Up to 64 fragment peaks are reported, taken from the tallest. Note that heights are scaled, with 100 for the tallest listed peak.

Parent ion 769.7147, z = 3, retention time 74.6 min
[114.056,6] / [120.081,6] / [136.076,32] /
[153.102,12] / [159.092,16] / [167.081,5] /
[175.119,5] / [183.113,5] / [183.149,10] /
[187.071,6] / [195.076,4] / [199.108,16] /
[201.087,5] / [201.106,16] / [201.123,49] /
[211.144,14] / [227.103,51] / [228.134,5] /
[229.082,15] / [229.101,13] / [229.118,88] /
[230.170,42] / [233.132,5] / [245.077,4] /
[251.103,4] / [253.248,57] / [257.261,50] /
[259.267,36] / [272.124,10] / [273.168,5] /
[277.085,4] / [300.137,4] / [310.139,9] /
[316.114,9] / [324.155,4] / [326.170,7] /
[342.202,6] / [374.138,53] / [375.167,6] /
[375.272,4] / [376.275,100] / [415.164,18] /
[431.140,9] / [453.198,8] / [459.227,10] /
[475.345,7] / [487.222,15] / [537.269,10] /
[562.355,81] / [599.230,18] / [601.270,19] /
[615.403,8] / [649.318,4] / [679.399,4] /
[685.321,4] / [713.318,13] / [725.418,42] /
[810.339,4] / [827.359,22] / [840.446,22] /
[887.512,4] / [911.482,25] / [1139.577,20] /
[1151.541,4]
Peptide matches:
1) VEIPEPEM[Oxidation]INPMADYWK[TMT6plex], 0.70
2) VEIP[Oxidation]EPEMINPMADYWK[TMT6plex], 0.15
3) VEIPEP[Oxidation]EMINPMADYWK[TMT6plex], 0.15
Precursor neutral mass: 2306.122 Da
Ions assigned (top candidate): 136.08 imm(Y), 159.09 imm(W), 183.15 int(IP-CO), 187.07 int(AD), 199.11 int(PE-CO), 201.11 int(PM-CO), 201.12 a2, 211.14 int(IP), 227.10 int(PE), 228.13 int(IN), 229.10 int(PM), 229.12 b2, 230.17 intact tag, 273.17 y2-NH3++, 277.09 int(EM[Oxidation]), 300.14 int(PMA), 324.16 int(PEP), 342.20 b3, 374.14 int(PEM[Oxidation]), 375.17 int(M[Oxidation]IN), 376.28 y1, 415.16 int(PMAD), 453.20 int(PEPE), 487.22 int(PEM[Oxidation]I), 562.36 y2, 713.32 int(PEPEM[Oxidation]I), 725.42 y3, 840.45 y4, 911.48 y5, 1139.58 y7

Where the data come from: organism=Lathyrus oleraceus subsp. oleraceus. The sample: material: seed protein isolate. Enzyme used for proteolysis: trypsin. Instrument used: Q Exactive.